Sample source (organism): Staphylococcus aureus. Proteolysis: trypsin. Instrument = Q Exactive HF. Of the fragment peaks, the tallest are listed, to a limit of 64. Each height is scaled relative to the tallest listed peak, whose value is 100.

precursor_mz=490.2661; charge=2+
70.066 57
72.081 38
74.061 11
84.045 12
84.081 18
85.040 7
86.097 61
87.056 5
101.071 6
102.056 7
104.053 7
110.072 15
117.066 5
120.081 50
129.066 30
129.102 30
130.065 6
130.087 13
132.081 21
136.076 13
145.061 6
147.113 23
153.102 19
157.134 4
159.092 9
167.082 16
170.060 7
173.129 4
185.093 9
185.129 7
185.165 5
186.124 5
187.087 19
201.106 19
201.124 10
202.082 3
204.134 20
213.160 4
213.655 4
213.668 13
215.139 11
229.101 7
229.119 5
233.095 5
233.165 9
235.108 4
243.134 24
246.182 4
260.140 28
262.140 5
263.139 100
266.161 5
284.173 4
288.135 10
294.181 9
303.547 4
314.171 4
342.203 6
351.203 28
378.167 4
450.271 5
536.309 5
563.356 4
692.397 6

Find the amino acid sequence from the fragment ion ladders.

Precursor m/z 490.2661, charge 2+, neutral mass 978.518 Da.

y ladder (C-terminus first), start = water + proton (19.018):
y1 147.113: +128.095 = K
y2 204.134: +57.021 = G
y3 351.203: +147.069 = F
y4 450.271: +99.068 = V
y5 563.356: +113.085 = L/I
y6 692.397: +129.041 = E
Step from the final y ion to the whole peptide (MH+): 287.13 = perhaps M + R, or T + W (order unknown)

What the steps support is <gap 287.13>ELVFGK; they leave the rest open. I and L are not distinguished.

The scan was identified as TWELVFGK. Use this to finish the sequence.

Gap 287.13 -> TW (287.127)
Total: 978.517 Da calculated, 978.518 Da from the precursor.

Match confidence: 0.99
Assignments: 72.081 = V immonium | 74.061 = a1 | 84.045 = E-H2O immonium | 84.081 = K-NH3 immonium | 86.097 = L/I immonium | 102.056 = E immonium | 120.081 = F immonium | 129.102 = y1-H2O | 130.087 = y1-NH3 | 147.113 = y1 | 159.092 = W immonium | 186.124 = y2-H2O | 204.134 = y2 | 260.140 = a2 | 288.135 = b2 | 342.203 = int(ELV) | 351.203 = y3 | 450.271 = y4 | 563.356 = y5 | 692.397 = y6